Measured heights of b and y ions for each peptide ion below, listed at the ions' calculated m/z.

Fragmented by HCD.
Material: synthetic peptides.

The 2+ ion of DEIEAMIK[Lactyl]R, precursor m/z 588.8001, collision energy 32
  175.119;51 y1+
  245.077;100 b2+
  310.183;1 y4++
  345.702;2 y5++
  358.161;29 b3+
  375.235;18 y2+
  466.765;1 y7++
  487.203;4 b4+
  488.319;25 y3+
  531.287;1 y8++
  558.241;2 b5+
  619.360;41 y4+
  690.397;72 y5+
  819.439;83 y6+
  932.523;26 y7+
  1002.481;1 b8+

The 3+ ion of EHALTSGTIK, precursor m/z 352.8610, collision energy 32
  130.602;1 y2++
  147.113;86 y1+
  169.577;1 b3++
  181.126;7 y3++
  209.637;2 y4++
  253.153;6 y5++
  260.197;35 y2+
  267.109;55 b2+
  303.676;5 y6++
  338.146;99 b3+
  348.669;1 b7++
  360.219;2 y7++
  361.245;28 y3+
  418.266;74 y4+
  451.230;38 b4+
  464.267;1 y9++
  505.298;100 y5+
  552.278;20 b5+
  606.346;10 y6+
  639.310;4 b6+
  696.331;1 b7+
  797.379;1 b8+

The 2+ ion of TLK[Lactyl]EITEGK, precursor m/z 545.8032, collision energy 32
  147.113;17 y1+
  204.134;36 y2+
  215.139;38 b2+
  333.177;11 y3+
  415.255;13 b3+
  434.225;35 y4+
  438.737;38 y7++
  495.279;14 y8++
  544.298;13 b4+
  547.309;28 y5+
  657.382;1 b5+
  676.351;44 y6+
  758.429;1 b6+
  876.467;100 y7+
  887.472;1 b7+
  989.551;4 y8+

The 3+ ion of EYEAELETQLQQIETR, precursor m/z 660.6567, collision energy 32
  175.119;79 y1+
  259.650;2 y4++
  276.167;58 y2+
  293.113;20 b2+
  387.709;1 y6++
  405.209;44 y3+
  422.156;10 b3+
  493.193;4 b4+
  518.293;48 y4+
  622.235;19 b5+
  646.352;100 y5+
  735.320;16 b6+
  774.410;81 y6+
  779.907;2 y13++
  864.362;8 b7+
  887.495;58 y7+
  965.410;11 b8+
  1015.553;14 y8+
  1093.468;5 b9+
  1116.601;22 y9+
  1245.643;4 y10+

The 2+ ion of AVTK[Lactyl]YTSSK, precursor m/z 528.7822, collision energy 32
  147.113;14 y1+
  171.113;60 b2+
  234.145;10 y2+
  272.160;10 b3+
  321.177;18 y3+
  393.206;5 y6++
  422.225;25 y4+
  443.729;37 y7++
  472.277;2 b4+
  493.264;6 y8++
  585.288;56 y5+
  635.340;1 b5+
  785.404;27 y6+
  823.420;1 b7+
  886.452;100 y7+
  985.520;3 y8+

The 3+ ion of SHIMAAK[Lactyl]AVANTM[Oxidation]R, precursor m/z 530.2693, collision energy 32
  175.119;46 y1+
  212.105;1 y3++
  225.098;40 b2+
  235.115;1 b4++
  269.126;5 y4++
  270.634;2 b5++
  304.645;2 y5++
  322.154;3 y2+
  338.182;47 b3+
  354.179;7 y6++
  406.210;58 b7++
  423.202;9 y3+
  441.729;31 b8++
  469.223;42 b4+
  491.263;1 b9++
  537.245;64 y4+
  540.260;43 b5+
  608.282;100 y5+
  611.297;79 b6+
  626.313;1 y11++
  707.350;59 y6+
  778.388;52 y7+
  811.413;46 b7+
  882.450;56 b8+
  978.504;3 y8+
  981.519;6 b9+
  1052.556;1 b10+
  1251.618;1 y11+

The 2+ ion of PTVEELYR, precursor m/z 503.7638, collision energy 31
  175.119;68 y1+
  199.108;49 b2+
  298.176;4 b3+
  338.182;7 y2+
  404.714;1 y6++
  427.219;10 b4+
  451.266;14 y3+
  455.237;4 y7++
  556.261;3 b5+
  580.309;30 y4+
  669.345;2 b6+
  709.352;54 y5+
  808.420;100 y6+
  909.468;93 y7+

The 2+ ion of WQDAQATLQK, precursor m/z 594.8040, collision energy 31
  147.113;44 y1+
  275.171;18 y2+
  315.145;43 b2+
  388.255;19 y3+
  430.172;6 b3+
  489.303;14 y4+
  501.209;2 b4+
  501.764;2 y9++
  560.340;29 y5+
  688.399;10 y6+
  759.436;24 y7+
  801.353;3 b7+
  874.463;100 y8+
  914.437;1 b8+
  1002.521;25 y9+
  1042.495;2 b9+

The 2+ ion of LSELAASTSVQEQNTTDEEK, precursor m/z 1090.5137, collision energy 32
  147.113;37 y1+
  201.123;28 b2+
  276.155;24 y2+
  330.166;100 b3+
  443.250;53 b4+
  514.287;29 b5+
  520.225;37 y4+
  585.324;47 b6+
  621.273;27 y5+
  672.356;9 b7+
  704.315;5 y12++
  722.320;9 y6+
  754.839;5 y13++
  836.363;31 y7+
  869.392;5 y16++
  959.504;5 b10+
  964.422;44 y8+
  1093.464;59 y9+
  1216.606;3 b12+
  1221.523;98 y10+
  1320.591;16 y11+
  1407.623;97 y12+
  1508.671;37 y13+
  1595.703;71 y14+
  1666.740;69 y15+
  1737.777;45 y16+
  1850.861;4 y17+

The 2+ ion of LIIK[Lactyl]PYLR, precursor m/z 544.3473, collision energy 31
  175.119;21 y1+
  227.175;49 b2+
  274.663;3 y4++
  288.203;3 y2+
  340.259;2 b3+
  374.721;7 y5++
  431.263;10 y6++
  451.266;3 y3+
  487.805;1 y7++
  540.376;1 b4+
  548.319;100 y4+
  748.435;45 y5+
  800.492;1 b6+
  861.519;95 y6+
  974.603;5 y7+

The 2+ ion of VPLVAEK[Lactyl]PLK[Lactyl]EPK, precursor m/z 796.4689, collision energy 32
  147.113;32 y1+
  197.128;84 b2+
  244.166;54 y2+
  310.213;90 b3+
  409.281;38 b4+
  480.318;17 b5+
  492.292;12 y7++
  556.814;5 y8++
  573.324;13 y4+
  592.332;3 y9++
  609.361;8 b6+
  610.368;4 b10++
  641.866;9 y10++
  686.408;2 y5+
  746.935;23 y12++
  783.461;100 y6+
  809.477;18 b7+
  983.577;39 y7+
  1019.614;4 b9+
  1112.620;41 y8+
  1183.657;90 y9+
  1282.725;42 y10+
  1348.772;2 b11+
  1395.809;9 y11+
  1492.862;6 y12+